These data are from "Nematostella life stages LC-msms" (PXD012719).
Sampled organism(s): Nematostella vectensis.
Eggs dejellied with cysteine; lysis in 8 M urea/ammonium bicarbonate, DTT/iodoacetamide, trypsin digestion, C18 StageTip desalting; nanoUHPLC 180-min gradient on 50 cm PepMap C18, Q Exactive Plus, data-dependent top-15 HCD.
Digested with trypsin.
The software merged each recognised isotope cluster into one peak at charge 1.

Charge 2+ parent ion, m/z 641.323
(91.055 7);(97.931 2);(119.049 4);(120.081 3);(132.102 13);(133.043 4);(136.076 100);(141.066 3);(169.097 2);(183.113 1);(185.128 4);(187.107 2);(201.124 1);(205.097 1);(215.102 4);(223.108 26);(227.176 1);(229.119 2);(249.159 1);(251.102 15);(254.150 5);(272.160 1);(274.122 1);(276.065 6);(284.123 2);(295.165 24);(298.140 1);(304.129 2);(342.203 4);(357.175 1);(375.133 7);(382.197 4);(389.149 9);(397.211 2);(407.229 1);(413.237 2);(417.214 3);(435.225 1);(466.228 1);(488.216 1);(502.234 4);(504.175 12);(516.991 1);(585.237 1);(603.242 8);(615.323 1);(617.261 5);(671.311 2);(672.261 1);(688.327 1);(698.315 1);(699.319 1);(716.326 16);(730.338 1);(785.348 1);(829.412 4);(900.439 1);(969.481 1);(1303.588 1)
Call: VDC(cam)LDILASYL (prob. 99%)
Intensity explained: 85% | Bonds covered: 9 of 10 | Termini: one end was not made by the enzyme | Order taken from the database: V1-D2
Explained peaks: 136.08 immonium Y, 223.11 SY-CO internal, 295.17 y2+, 716.33 b6+, 251.10 SY internal, 132.10 y1+, 504.18 DC(cam)LD internal, 389.15 DC(cam)L internal, 603.24 b5+, 375.13 b3+, 276.07 DC(cam) internal, 254.15 LAS-H2O internal, 133.04 immonium C(cam), 502.23 C(cam)LDI internal, 829.41 b7+, 342.20 LDI internal, 185.13 LA internal, 382.20 y3+, 215.10 b2+, 229.12 LD internal, 413.24 DILA internal, 187.11 a2+, 900.44 b8+, 272.16 LAS internal, 227.18 IL internal, 688.33 a6+, 585.24 b5-H2O+, 274.12 C(cam)L internal, 201.12 LD-CO internal, 488.22 b4+, 435.23 y4-H2O+, 698.32 b6-H2O+, 969.48 b9-H2O+